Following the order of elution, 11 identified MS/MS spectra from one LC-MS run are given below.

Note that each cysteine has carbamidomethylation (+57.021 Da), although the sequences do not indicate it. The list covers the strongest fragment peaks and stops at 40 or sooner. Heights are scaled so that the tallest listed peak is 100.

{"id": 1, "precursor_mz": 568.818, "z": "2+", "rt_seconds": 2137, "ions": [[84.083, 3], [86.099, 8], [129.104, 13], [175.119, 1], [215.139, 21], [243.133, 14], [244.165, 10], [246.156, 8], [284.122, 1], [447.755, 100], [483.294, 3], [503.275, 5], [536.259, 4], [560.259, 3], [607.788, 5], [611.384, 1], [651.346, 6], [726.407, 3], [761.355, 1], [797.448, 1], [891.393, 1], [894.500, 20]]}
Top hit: LEPADKPAAPK (prob. 99%)
Explained peaks: 215.139 (a2), 243.133 (b2), 244.165 (y2), 284.122 (internal-PAD), 447.755 (y9^2+), 483.294 (y5), 503.275 (y10-H2O^2+), 611.384 (y6), 726.407 (y7), 797.448 (y8), 894.500 (y9)

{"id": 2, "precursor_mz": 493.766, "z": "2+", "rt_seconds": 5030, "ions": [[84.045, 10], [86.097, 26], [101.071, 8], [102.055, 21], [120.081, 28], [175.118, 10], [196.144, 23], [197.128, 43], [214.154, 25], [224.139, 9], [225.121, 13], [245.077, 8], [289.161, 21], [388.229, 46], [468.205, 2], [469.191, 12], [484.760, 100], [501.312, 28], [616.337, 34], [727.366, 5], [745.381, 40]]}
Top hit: QLEDIVNR (prob. 99%)
Explained peaks: 84.045 (imm. E-H2O), 86.097 (imm. L/I), 101.071 (a1), 102.055 (imm. E), 175.118 (y1), 214.154 (a2), 224.139 (b2-H2O), 225.121 (b2-NH3), 245.077 (internal-ED), 289.161 (y2), 388.229 (y3), 468.205 (b4-H2O), 469.191 (b4-NH3), 484.760 (p-H2O^2+), 501.312 (y4), 616.337 (y5), 727.366 (y6-H2O), 745.381 (y6)

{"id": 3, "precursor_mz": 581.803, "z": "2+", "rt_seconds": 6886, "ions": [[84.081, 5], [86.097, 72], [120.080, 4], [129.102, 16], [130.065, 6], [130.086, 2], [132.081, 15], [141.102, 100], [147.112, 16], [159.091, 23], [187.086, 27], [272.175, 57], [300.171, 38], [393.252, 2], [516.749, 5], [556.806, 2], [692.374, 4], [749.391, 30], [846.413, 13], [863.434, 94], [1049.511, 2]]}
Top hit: LWNGGNQFVK (prob. 99%)
Explained peaks: 84.081 (imm. K-NH3), 86.097 (imm. L/I), 120.080 (imm. F), 129.102 (y1-H2O), 130.086 (y1-NH3), 147.112 (y1), 159.091 (imm. W), 272.175 (a2), 300.171 (b2), 393.252 (y3), 516.749 (y9-NH3^2+), 692.374 (y6), 749.391 (y7), 846.413 (y8-NH3), 863.434 (y8), 1049.511 (y9)

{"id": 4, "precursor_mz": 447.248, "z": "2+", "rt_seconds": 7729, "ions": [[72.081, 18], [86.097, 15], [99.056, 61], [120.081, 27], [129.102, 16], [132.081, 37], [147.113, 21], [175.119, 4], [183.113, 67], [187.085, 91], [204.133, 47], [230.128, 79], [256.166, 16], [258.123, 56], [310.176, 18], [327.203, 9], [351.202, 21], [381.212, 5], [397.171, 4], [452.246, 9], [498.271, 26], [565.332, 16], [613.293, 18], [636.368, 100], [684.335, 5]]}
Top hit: AWALAAYK (prob. 99%)
Explained peaks: 86.097 (imm. L/I), 129.102 (y1-H2O), 147.113 (y1), 230.128 (a2), 256.166 (internal-ALA), 258.123 (b2), 310.176 (y2), 327.203 (internal-ALAA), 381.212 (y3), 452.246 (y4), 565.332 (y5), 636.368 (y6)

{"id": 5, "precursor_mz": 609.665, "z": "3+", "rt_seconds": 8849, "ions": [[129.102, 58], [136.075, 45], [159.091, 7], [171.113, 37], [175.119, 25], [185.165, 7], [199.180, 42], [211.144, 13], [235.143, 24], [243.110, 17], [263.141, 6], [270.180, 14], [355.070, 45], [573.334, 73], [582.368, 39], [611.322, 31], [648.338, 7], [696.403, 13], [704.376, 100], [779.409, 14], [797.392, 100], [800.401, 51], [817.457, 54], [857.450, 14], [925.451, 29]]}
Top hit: LGVYVLEKQPNTFYR (prob. 99%)
Explained peaks: 136.075 (imm. Y), 171.113 (b2), 175.119 (y1), 270.180 (b3), 648.338 (y10^2+), 779.409 (y12^2+), 797.392 (y6), 857.450 (y14^2+), 925.451 (y7)

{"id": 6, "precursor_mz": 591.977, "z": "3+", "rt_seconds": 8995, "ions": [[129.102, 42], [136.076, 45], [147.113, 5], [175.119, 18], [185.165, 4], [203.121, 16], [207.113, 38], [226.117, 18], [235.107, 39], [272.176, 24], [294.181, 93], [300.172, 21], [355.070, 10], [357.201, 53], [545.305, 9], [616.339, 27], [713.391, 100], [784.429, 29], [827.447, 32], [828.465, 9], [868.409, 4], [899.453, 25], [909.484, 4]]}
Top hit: AYVGLGSNLDAPAEQLR (prob. 90%)
Explained peaks: 136.076 (imm. Y), 175.119 (y1), 207.113 (a2), 235.107 (b2), 357.201 (y6^2+), 545.305 (y4), 616.339 (y5), 713.391 (y6), 784.429 (y7), 899.453 (y8)

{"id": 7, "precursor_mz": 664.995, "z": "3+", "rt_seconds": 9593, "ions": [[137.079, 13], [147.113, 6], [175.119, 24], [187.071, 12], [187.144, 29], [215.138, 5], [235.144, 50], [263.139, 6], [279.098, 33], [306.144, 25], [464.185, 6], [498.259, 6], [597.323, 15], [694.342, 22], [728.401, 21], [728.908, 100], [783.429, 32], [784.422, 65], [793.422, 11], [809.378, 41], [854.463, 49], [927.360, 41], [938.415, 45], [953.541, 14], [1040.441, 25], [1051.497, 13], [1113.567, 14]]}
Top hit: GMDHGETQALVASVVWHR (prob. 90%)
Explained peaks: 175.119 (y1), 464.185 (b9^2+), 498.259 (y3), 597.323 (y4), 783.429 (y6), 854.463 (y7), 927.360 (b9), 953.541 (y8), 1040.441 (b10)

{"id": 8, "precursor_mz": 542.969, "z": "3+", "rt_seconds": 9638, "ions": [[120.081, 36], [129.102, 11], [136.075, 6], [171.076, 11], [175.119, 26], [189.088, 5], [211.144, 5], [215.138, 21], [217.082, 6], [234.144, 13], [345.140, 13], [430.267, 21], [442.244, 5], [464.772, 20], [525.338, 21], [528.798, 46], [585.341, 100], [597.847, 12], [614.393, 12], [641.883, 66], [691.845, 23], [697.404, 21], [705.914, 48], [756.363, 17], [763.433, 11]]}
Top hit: TDQLLQAVGEQLRR (prob. 85%) / TDQLIQAVGEQLRR (prob. 10%)
Explained peaks (first sequence): 175.119 (y1), 189.088 (a2), 217.082 (b2), 345.140 (b3), 464.772 (y8^2+), 528.798 (y9^2+), 585.341 (y10^2+), 641.883 (y11^2+), 697.404 (y12-NH3^2+), 705.914 (y12^2+)

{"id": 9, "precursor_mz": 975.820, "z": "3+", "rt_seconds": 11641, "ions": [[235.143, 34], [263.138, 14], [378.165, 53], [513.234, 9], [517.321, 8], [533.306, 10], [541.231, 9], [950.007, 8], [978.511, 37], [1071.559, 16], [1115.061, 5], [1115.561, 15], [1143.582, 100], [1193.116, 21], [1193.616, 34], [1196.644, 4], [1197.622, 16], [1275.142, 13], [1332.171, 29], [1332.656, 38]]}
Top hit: YVDYVGSWGPMILGHGHPDVLDSVRR (prob. 85%)
Explained peaks: 235.143 (a2), 263.138 (b2), 378.165 (b3), 513.234 (a4), 517.321 (y4), 541.231 (b4), 950.007 (y17^2+), 978.511 (y18^2+), 1071.559 (y19^2+), 1115.061 (y20^2+), 1143.582 (y21^2+), 1193.116 (y22^2+), 1193.616 (y22^2+ isotope), 1332.171 (y24^2+)

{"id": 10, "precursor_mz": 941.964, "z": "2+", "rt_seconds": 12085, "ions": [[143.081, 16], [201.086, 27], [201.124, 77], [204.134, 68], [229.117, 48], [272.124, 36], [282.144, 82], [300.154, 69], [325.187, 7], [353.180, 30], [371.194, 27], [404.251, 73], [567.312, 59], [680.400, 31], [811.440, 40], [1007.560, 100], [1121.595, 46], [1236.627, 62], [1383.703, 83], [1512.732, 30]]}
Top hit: EVAAEFDNPVMLYSIGK (prob. 99%)
Explained peaks: 143.081 (internal-AA), 201.086 (internal-AE), 201.124 (a2), 204.134 (y2), 229.117 (b2), 272.124 (internal-AAE), 282.144 (b3-H2O), 300.154 (b3), 353.180 (b4-H2O), 371.194 (b4), 404.251 (y4), 567.312 (y5), 680.400 (y6), 811.440 (y7), 1007.560 (y9), 1121.595 (y10), 1236.627 (y11), 1383.703 (y12), 1512.732 (y13)

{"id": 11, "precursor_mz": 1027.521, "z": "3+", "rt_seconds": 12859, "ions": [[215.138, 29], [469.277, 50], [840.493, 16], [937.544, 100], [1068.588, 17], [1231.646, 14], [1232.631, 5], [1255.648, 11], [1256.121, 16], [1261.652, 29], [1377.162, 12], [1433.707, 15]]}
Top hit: TIIDQGGAEQLLGHGDMLYMPPGTSLPIR (prob. 90%)
Explained peaks: 215.138 (b2), 469.277 (y9^2+), 840.493 (y8), 937.544 (y9), 1068.588 (y10), 1231.646 (y11), 1255.648 (y24^2+), 1377.162 (y26^2+), 1433.707 (y27^2+)

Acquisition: The sample material stems from Pseudomonas putida KT2440. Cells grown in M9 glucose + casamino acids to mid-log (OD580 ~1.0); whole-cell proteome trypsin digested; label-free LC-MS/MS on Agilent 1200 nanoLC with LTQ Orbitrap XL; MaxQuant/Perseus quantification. Conditions of this sample: strain: PaW85 (KT2440 isogenic); material: whole cells; genotype: rluA deletion; medium: M9 glucose + casamino acids; time: mid-log phase. Proteolysis: trypsin. The data come from LTQ Orbitrap XL.